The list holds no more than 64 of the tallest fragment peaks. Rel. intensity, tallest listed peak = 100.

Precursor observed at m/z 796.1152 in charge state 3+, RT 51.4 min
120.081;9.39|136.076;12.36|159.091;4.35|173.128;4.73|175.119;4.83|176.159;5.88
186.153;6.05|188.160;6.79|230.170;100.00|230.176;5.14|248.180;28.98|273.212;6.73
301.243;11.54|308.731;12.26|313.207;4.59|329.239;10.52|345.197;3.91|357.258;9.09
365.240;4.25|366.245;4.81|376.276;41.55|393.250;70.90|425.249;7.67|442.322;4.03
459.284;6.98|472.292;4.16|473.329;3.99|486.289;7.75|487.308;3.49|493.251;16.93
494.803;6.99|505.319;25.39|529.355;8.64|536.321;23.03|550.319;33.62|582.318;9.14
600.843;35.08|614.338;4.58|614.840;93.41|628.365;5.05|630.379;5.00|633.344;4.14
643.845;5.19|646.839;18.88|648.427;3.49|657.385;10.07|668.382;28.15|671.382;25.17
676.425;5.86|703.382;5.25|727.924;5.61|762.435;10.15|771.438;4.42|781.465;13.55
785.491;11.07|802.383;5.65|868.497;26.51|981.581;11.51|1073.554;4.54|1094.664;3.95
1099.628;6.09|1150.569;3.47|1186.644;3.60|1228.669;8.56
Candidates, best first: {"(tmt)-M(ox)K(tmt)DWQEIISLYEK(tmt)": "high"}
Modifications: a TMT 6/10/11-plex tag on the N-terminus, oxidation on M1, a TMT 6/10/11-plex tag on K2 and a TMT 6/10/11-plex tag on K13
Explained intensity: 38%
Bonds covered: 9 of 12
Source protein: CDK5 regulatory subunit-associated protein 3 (Cdk5rap3, Q9JLH7)
Residues: 94-106
Protein's organism: Rattus norvegicus
Observed mass: 2385.324 Da
Order not fixed by the main ion series: M1-D3, W4-Q5
Matched peaks:
120.081;9.39 unassigned|136.076;12.36 immonium Y|159.091;4.35 immonium W|173.128;4.73 unassigned|175.119;4.83 unassigned|176.159;5.88 unassigned
186.153;6.05 unassigned|188.160;6.79 unassigned|230.170;100.00 tag ion|230.176;5.14 unassigned|248.180;28.98 unassigned|273.212;6.73 unassigned
301.243;11.54 unassigned|308.731;12.26 unassigned|313.207;4.59 unassigned|329.239;10.52 unassigned|345.197;3.91 unassigned|357.258;9.09 unassigned
365.240;4.25 unassigned|366.245;4.81 unassigned|376.276;41.55 y1|393.250;70.90 unassigned|425.249;7.67 b3++|442.322;4.03 unassigned
459.284;6.98 unassigned|472.292;4.16 unassigned|473.329;3.99 unassigned|486.289;7.75 unassigned|487.308;3.49 y2-H2O|493.251;16.93 unassigned
494.803;6.99 unassigned|505.319;25.39 y2|529.355;8.64 unassigned|536.321;23.03 unassigned|550.319;33.62 unassigned|582.318;9.14 b5++
600.843;35.08 unassigned|614.338;4.58 unassigned|614.840;93.41 unassigned|628.365;5.05 unassigned|630.379;5.00 unassigned|633.344;4.14 unassigned
643.845;5.19 unassigned|646.839;18.88 b6++|648.427;3.49 unassigned|657.385;10.07 unassigned|668.382;28.15 y3|671.382;25.17 unassigned
676.425;5.86 unassigned|703.382;5.25 b7++|727.924;5.61 unassigned|762.435;10.15 unassigned|771.438;4.42 unassigned|781.465;13.55 y4
785.491;11.07 b3-CH4SO|802.383;5.65 unassigned|868.497;26.51 y5|981.581;11.51 y6|1073.554;4.54 unassigned|1094.664;3.95 y7
1099.628;6.09 b5-CH4SO|1150.569;3.47 unassigned|1186.644;3.60 unassigned|1228.669;8.56 b6-CH4SO

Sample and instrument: Source organism: Rattus norvegicus. Conditions of this sample: material: whole brain. The peptides result from digestion with trypsin. Instrument: Orbitrap Fusion (fragmentation by HCD).